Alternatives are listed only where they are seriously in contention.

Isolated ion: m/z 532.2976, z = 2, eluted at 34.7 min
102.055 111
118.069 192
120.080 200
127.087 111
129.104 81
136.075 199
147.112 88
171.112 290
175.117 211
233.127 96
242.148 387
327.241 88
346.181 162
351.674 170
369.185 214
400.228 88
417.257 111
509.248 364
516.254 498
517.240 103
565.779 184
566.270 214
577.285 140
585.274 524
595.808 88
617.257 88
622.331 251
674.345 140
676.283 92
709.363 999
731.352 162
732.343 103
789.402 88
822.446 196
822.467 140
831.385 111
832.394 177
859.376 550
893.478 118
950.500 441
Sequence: LGALSLYGNR
Match confidence: near certain, 99%
Modifications: none | Chemical formula: C47H78N14O14 | Calculated mass: 1062.5822 Da | Matched intensity: 42% | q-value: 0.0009
Interpreted peaks: imm Y (136.075), b2 (171.112), y1 (175.117), b3 (242.148), y3 (346.181), y4 (509.248), y5 (622.331), y6 (709.363), y7 (822.446), y8 (893.478), y9 (950.500)

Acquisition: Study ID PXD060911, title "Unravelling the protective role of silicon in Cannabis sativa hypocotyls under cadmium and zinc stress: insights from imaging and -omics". Origin (species): Cannabis sativa. About 50 mg hypocotyl lysed (PreOmics iST), homogenized, sequentially extracted into 3 cell wall protein fractions, Bradford quantified, 50 µg digested (iST); nanoLC (Eksigent NanoLC-425) coupled to TripleTOF 6600+. Conditions of this sample: material: hypocotyl; treatment: cadmium + silicon. Digestion was done with trypsin. The mass spectrometer used was TripleTOF 6600, with CID as the fragmentation method.